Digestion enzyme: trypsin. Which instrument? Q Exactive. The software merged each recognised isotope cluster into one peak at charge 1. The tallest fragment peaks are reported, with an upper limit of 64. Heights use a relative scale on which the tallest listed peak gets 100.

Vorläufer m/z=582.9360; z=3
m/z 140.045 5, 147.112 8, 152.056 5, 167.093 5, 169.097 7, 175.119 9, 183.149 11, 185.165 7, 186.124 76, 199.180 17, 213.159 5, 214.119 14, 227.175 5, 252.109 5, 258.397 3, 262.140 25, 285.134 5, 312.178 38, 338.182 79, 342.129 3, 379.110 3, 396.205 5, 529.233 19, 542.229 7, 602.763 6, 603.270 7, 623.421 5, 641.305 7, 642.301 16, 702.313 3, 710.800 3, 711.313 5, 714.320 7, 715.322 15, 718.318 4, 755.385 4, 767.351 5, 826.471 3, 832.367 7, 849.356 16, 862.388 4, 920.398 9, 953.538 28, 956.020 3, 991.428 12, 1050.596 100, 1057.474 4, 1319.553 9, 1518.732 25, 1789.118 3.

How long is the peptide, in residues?
The peptide has 15 residues.

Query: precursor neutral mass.
The value is 1745.786 Da, the product of (m/z − 1.00728) and 3.

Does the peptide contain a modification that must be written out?
Yes, it is modified: deamidation on N5.

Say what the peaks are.
- 147.112: y1+ +K
- 262.140: y2+ +D
- 718.318: y6+
- 849.356: y7+ +M
- 920.398: y8+ +A
- 529.233: y9++ +H
- 602.763: y10++ +F
- 1319.553: y11+ +N[Deamidated]
- 710.800: y12++ +T
- 767.351: y13++ +L
- 214.119: b2+ +NV
- 186.124: a2+

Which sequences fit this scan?
- NVLTN[Deamidated]FHAMSMTHDK, probability 99%

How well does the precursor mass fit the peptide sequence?
We calculate m/z 582.9361, so the error is -0.2 ppm.